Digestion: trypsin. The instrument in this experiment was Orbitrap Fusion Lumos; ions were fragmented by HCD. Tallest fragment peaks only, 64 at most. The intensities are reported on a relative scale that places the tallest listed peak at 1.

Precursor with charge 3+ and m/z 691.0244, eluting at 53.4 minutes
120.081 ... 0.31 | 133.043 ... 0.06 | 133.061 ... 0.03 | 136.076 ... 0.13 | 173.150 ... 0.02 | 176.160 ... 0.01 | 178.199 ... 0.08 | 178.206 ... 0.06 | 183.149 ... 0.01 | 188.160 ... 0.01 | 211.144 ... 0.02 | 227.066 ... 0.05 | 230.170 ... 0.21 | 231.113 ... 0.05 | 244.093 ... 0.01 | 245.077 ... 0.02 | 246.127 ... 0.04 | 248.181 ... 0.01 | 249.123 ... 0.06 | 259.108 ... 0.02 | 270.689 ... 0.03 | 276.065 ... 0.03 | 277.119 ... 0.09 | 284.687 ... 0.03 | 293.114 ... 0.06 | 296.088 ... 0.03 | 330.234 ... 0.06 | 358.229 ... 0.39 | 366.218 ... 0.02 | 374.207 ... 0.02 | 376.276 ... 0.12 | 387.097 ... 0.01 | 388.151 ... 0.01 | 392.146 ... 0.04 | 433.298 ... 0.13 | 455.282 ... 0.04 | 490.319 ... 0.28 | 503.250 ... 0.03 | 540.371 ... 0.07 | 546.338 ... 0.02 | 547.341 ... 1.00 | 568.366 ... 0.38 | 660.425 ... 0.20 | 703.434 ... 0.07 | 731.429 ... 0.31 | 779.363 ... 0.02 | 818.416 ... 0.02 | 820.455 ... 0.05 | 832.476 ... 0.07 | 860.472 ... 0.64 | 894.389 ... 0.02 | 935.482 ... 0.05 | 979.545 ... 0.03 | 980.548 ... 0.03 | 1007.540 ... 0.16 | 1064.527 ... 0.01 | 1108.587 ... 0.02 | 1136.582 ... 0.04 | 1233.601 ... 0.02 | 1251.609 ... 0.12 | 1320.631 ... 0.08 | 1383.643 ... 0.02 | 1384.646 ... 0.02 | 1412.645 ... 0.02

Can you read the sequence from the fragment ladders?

The neutral mass is 2070.051 Da for the 3+ precursor at m/z 691.0244.

The y series goes from the C-terminus, and its starting value is water plus a proton (19.018):
y1 376.276: +357.258 = K(+229.16)
y2 433.298: +57.022 = G
y3 490.319: +57.021 = G
y4 547.341: +57.022 = G
y5 660.425: +113.084 = L/I
y6 820.455: +160.030 = C(+57.02)
y7 935.482: +115.027 = D
y8 1064.527: +129.045 = E
Last y ion to whole peptide (MH+): 1006.53 = a stretch of undetermined residues

The b ions, taken from the N-terminus, build up from a proton (1.007):
b1 358.229: +357.222 = Q with the terminal +229.16
b2 455.282: +97.053 = P
b3 568.366: +113.084 = L/I
b4 731.429: +163.063 = Y
b5 860.472: +129.043 = E
b6 1007.540: +147.068 = F
b7 1136.582: +129.042 = E
b8 1251.609: +115.027 = D

Spectrum assigned to (tmt)-QPLYEFEDC(cam)LGGGK(tmt) (calc. 2070.050 Da). Note that the steps do not separate L from I.

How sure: 0.99
What each peak is:
376.276  y1 +K(tmt)
433.298  y2 +G
490.319  y3 +G
547.341  y4 +G
660.425  y5 +L
820.455  y6 +C(cam)
935.482  y7 +D
1064.527  y8 +E
358.229  b1 +(tmt)-Q
455.282  b2 +P
568.366  b3 +L
731.429  b4 +Y
860.472  b5 +E
1007.540  b6 +F
1136.582  b7 +E
1251.609  b8 +D
1233.601  b8-H2O
330.234  a1
540.371  a3
703.434  a4
832.476  a5
979.545  a6
1108.587  a7
183.149  internal PL-CO
211.144  internal PL
227.066  internal ED-H2O
245.077  internal ED
249.123  internal EF-CO
259.108  internal EF-H2O
276.065  internal DC(cam)
277.119  internal EF
293.114  internal YE
374.207  internal PLY
392.146  internal FED
503.250  internal PLYE
779.363  internal PLYEFE
120.081  Imm-F
133.043  Imm-C(cam)
136.076  Imm-Y
230.170  whole tag